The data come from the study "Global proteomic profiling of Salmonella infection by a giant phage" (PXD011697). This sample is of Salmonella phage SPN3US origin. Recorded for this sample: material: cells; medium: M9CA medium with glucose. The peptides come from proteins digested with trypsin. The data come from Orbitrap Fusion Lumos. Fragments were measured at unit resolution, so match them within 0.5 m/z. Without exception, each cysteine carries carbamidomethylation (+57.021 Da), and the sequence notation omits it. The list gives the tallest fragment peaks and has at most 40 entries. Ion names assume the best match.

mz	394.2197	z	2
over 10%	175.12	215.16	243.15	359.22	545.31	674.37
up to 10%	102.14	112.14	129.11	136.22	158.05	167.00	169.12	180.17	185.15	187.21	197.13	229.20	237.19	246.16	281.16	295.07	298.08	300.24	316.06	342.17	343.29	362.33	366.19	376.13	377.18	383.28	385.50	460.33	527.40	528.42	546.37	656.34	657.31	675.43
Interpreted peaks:
y1-NH3: 158.05
y1: 175.12
a2: 215.16
y2-NH3: 229.20
b2: 243.15
y2: 246.16
b3: 300.24
y3-NH3: 342.17
y3: 359.22
y5-H2O: 527.40
y5: 545.31
y5 13C: 546.37
y6-H2O: 656.34
y6: 674.37
y6 13C: 675.43
Suggested sequence: IEGEIAR
Probability correct: 0.50
Other possibilities: LEGELAR 0.50
Mass alone cannot separate the I and L versions.
Measured neutral mass: 786.425 Da